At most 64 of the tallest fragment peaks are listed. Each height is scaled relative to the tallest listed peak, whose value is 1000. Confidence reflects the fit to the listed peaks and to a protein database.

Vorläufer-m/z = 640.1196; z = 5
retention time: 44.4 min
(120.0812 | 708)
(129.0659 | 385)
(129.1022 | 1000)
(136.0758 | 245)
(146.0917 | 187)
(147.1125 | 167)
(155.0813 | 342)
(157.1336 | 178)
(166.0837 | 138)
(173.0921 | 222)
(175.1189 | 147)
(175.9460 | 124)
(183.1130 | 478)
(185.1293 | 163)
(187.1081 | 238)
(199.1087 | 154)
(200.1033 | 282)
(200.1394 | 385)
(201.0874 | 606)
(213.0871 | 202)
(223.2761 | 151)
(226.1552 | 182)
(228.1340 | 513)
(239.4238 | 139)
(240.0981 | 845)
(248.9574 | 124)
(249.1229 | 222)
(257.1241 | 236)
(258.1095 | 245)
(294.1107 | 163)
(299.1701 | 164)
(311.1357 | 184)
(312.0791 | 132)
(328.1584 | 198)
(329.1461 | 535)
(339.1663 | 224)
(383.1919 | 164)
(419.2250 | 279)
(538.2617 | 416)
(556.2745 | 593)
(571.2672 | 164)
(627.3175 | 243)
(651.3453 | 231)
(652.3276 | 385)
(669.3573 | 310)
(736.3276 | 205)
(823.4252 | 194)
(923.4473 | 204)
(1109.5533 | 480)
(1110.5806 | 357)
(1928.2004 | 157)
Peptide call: QVAEQLAEQVQQAQQAEHAPKQEAHQGSK
Conf.: strong, 90%
Alternative assignments: none close
Mods: none; Calculated mass: 3195.5657 Da; Share of listed intensity explained: 41%; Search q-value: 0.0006; Residues whose order the peaks leave open: Q1-V2, E4-Q5, A7-A19, P20-E23, A24-H25, Q26-S28
Assigned peaks: 129.1022 = y1-H2O, 556.2745 = b5, 329.1461 = internal-AEQ, 228.1340 = b2, 1109.5533 = y10, 538.2617 = b5-H2O, 200.1394 = a2, 652.3276 = b6-NH3, 669.3573 = b6, 419.2250 = y4, 627.3175 = y6, 651.3453 = b6-H2O, 328.1584 = internal-QQA, 311.1357 = internal-AEQ-H2O, 147.1125 = y1, 299.1701 = b3

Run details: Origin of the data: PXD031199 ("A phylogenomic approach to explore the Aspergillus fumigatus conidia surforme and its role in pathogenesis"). Cleaved with trypsin. Recorded on Q Exactive HF.